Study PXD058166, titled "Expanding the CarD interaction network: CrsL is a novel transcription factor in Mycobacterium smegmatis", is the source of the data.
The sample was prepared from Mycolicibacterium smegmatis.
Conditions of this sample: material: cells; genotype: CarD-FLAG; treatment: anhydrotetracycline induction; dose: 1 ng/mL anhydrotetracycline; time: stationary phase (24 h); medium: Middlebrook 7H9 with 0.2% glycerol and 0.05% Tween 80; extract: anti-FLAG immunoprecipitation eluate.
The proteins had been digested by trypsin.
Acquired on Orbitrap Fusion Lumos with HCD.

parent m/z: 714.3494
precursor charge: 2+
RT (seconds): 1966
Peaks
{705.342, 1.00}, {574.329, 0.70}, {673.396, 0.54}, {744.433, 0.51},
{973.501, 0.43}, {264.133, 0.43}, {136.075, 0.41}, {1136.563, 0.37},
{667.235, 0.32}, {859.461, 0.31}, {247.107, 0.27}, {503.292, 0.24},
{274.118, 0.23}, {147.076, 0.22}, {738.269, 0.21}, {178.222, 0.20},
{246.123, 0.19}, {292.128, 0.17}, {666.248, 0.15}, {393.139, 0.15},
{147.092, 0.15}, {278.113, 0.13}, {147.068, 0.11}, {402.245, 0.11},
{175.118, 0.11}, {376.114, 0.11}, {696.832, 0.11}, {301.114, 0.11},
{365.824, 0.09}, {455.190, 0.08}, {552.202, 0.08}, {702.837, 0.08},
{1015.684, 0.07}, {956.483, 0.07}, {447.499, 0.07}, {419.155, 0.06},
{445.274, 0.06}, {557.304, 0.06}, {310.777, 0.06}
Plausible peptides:
1. QYYNDAVATLNR: 99%
Modified residues: none | Molecular formula: C62H94N18O21 | Monoisotopic mass: 1426.6841 Da | Neutral mass: 1426.684 Da | Stretches of unproven order: Q1-Y2, L10-N11
What each peak is: y1 (175.118), y3 (402.245), y4 (503.292), y5 (574.329), y6 (673.396), y7 (744.433), y8 (859.461), y9 (973.501), y10 (1136.563), b2 (292.128), b3 (455.190), y5-NH3 (557.304), y9-NH3 (956.483), b2-H2O (274.118), b4-NH3 (552.202), b5-H2O (666.248), b5-NH3 (667.235), b6-NH3 (738.269), a2 (264.133), precursor-H2O 2+ (705.342), int. YN (278.113), int. NDA (301.114), int. YND (393.139), immonium Y (136.075)